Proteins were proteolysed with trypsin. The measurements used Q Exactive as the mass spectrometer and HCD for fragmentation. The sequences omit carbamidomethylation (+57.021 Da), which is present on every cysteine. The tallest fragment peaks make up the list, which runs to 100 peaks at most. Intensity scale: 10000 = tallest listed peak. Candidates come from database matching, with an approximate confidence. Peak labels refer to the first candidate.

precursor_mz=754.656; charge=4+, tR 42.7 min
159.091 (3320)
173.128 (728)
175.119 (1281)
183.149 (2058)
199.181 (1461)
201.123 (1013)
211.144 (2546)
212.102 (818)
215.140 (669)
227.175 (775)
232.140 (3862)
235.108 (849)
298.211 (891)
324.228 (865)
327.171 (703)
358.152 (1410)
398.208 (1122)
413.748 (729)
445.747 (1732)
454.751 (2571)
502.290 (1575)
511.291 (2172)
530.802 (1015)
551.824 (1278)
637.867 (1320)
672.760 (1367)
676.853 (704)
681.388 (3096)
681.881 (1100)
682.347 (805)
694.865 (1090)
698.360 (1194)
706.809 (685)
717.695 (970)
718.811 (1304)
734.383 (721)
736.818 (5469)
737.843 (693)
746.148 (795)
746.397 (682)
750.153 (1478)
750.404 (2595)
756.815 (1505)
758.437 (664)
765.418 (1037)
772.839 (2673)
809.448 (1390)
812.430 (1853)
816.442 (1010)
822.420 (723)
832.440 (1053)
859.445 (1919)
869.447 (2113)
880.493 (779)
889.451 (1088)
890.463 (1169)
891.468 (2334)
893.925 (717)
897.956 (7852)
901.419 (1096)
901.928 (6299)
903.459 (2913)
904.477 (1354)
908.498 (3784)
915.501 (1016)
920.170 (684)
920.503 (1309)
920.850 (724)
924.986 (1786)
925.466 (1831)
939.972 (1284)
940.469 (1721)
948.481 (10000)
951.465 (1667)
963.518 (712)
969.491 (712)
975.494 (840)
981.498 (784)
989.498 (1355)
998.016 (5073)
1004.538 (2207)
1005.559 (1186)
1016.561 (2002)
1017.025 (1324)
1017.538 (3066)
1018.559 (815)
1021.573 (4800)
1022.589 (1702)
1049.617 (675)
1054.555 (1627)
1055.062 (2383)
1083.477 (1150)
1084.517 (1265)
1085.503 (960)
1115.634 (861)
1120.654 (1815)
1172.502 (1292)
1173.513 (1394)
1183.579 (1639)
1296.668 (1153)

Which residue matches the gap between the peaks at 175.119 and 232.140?
The gap is 57.021, which matches glycine (G), residue mass 57.021.

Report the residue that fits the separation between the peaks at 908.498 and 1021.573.
Difference 113.075, in line with leucine or isoleucine (L/I) (residue mass 113.084).

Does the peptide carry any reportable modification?
No, none.

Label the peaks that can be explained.
175.119 y1, 232.140 y2, 413.748 y7(2+), 530.802 y9(2+), 637.867 y11(2+), 681.388 y12(2+), 812.430 y14(2+), 869.447 y15(2+), 897.956 y16(2+), 948.481 y17(2+), 998.016 y18(2+), 1054.555 y19(2+), 920.170 y25(3+), 698.360 b6, 398.208 b7(2+), 908.498 b8, 454.751 b8(2+), 1021.573 b9, 511.291 b9(2+), 1120.654 b10, 809.448 y7-17, 880.493 y8-17, 746.397 y13-17(2+), 889.451 y16-17(2+), 939.972 y17-17(2+), 989.498 y18-17(2+), 891.468 b8-17, 445.747 b8-18(2+), 1004.538 b9-17, 502.290 b9-18(2+), 551.824 b10-18(2+), 969.491 b18-18(2+), 750.153 parent-18(4+), 750.404 parent-17(4+), 173.128 int VT-28, 183.149 int PI-28, 199.181 int II-28, 201.123 int VT, 211.144 int PI, 215.140 int TL, 227.175 int II, 235.108 int FS, 324.228 int PII, 920.503 y25(3+) M+1, 940.469 y17-17(2+) M+1, 1055.062 y19(2+) M+1

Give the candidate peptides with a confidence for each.
#1 QENARVPIIVTGNDFSTLYAPLIRDGR: high

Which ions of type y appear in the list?
y1, y2, y7, y9, y11, y12, y14, y15, y16, y17, y18, y19 and y25.

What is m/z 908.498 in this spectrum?
The peak at m/z 908.498 is assigned to b8, which represents the first 8 residues (QENARVPI), charge 1+.

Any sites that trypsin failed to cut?
2, after R5 and R24.

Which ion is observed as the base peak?
m/z 948.481 is due to y17(2+), that is, the last 17 residues (TGNDFSTLYAPLIRDGR), charge 2+.